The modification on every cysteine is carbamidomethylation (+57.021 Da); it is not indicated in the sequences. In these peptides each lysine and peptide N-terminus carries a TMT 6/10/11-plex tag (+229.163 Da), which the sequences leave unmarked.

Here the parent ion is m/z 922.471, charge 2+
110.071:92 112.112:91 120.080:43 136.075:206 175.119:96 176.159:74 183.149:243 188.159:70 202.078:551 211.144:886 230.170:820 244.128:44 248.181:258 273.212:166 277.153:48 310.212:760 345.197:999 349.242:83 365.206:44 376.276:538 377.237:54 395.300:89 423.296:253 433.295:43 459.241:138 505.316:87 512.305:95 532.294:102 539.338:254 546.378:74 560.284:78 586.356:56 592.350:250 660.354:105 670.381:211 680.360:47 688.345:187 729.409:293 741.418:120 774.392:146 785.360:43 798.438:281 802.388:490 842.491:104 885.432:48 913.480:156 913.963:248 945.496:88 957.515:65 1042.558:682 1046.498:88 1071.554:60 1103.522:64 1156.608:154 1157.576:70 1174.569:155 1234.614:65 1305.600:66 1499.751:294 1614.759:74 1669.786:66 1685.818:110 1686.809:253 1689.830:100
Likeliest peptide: N[+0.9840]NTQNPFGAMYK
How sure: 99%
Matched intensity: 52%
Backbone bonds with an ion: 11 of 11
Precursor neutral mass: 1842.927 Da
Order not shown by the fragments: none
Fragment matches: 345.197 (b1), 230.170 (whole tag), 1042.558 (y7), 376.276 (y1), 802.388 (b5), 1499.751 (y11), 798.438 (y5), 539.338 (y2), 913.963 (prec-NH3++), 670.381 (y3), 136.075 (Y immonium), 688.345 (b4), 1174.569 (b9), 1156.608 (y8), 774.392 (a5), 459.241 (b2), 741.418 (y4), 660.354 (a4), 532.294 (a3), 945.496 (y6), 1046.498 (b7), 560.284 (b3), 1305.600 (b10), 1103.522 (b8), 120.080 (F immonium), 785.360 (b5-NH3)

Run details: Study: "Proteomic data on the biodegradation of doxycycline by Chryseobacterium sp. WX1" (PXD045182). Source organism: Chryseobacterium sp. P567. Recorded for this sample: strain: WX1; material: cells; time: 24 h; medium: doxycycline degradation medium. The enzyme used for digestion was trypsin. Spectra from Orbitrap Exploris 480, fragmentation method HCD.